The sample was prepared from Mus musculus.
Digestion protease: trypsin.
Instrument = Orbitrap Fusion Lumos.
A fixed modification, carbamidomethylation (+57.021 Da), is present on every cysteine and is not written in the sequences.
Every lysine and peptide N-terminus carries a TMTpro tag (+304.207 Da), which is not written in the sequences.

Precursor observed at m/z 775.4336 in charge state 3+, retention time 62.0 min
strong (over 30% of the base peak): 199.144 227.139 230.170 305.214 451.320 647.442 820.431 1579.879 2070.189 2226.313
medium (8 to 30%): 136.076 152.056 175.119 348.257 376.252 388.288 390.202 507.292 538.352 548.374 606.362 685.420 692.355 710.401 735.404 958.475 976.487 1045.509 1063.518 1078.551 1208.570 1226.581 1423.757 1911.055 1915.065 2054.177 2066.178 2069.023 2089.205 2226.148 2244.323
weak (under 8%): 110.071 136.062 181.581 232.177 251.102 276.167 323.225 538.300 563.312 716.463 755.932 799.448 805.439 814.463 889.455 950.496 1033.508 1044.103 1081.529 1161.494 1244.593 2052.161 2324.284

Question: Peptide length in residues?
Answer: Number of residues: 12.

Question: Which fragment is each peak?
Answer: 451.32 y1, 647.44 y3, 305.21 whole tag, 1579.88 b9-98, 376.25 b1, 735.40 b4, 507.29 b2, 1078.55 b7, 348.26 a1, 606.36 b3, 2324.28 precursor, 755.93 b8(2+), 716.46 y4-98, 950.50 b6

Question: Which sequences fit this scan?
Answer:
- AMVESQQKS[Phospho]PVK, 99%

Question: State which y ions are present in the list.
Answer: y1 and y3.

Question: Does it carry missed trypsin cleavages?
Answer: Missed sites: 1, after K8.

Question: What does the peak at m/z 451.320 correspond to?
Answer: The ion y1 accounts for m/z 451.320: the last residue (K), charge 1+.